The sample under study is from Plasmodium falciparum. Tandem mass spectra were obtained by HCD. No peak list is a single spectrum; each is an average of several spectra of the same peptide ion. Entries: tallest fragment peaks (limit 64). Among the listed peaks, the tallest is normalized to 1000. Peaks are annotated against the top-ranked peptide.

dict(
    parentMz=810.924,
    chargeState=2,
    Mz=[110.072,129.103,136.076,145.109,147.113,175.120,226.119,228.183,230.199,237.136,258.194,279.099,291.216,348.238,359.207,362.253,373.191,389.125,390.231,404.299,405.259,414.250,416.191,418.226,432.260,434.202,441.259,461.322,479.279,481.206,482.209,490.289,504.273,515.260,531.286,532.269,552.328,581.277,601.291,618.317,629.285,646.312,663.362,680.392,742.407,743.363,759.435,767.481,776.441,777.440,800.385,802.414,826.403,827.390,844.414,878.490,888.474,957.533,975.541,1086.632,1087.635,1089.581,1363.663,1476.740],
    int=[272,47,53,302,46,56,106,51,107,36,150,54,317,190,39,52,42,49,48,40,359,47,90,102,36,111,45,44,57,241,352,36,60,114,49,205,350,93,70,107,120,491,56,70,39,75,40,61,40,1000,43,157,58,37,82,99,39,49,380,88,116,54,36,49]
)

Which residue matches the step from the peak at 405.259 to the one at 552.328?
The spacing of 147.069 matches phenylalanine (F), whose residue mass is 147.068.

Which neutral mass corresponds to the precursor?
First m/z − 1.00728, then × 2: 1619.833 Da.

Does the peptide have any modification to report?
Yes, specifically an iTRAQ 4-plex tag on the N-terminus, carbamidomethylation on C2 and an iTRAQ 4-plex tag on K12.

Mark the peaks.
291.22 y1; 348.24 y2; 405.26 y3; 552.33 y4; 680.39 y5; 777.44 y6; 878.49 y7; 975.54 y8; 1089.58 y9; 1363.66 y11; 258.19 b1; 418.23 b2; 532.27 b3; 646.31 b4; 743.36 b5; 844.41 b6; 663.36 y5-NH3; 957.53 y8-H2O; 629.29 b4-NH3; 826.40 b6-H2O; 827.39 b6-NH3; 230.20 a1; 390.23 a2; 504.27 a3; 618.32 a4; 802.41 precursor-NH3++; 226.12 int(PQ); 373.19 int(PQF); 389.13 int(C[+57.0215]NN); 145.11 cleaved tag

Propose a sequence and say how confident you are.
[+144.1021]-LC[+57.0215]NNPTPQFGGK[+144.1021] (confidence 99%)

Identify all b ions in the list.
b1, b2, b3, b4, b5 and b6.

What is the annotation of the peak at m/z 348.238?
m/z 348.238 is labelled y2, which refers to the last 2 residues (GK), charge 1+.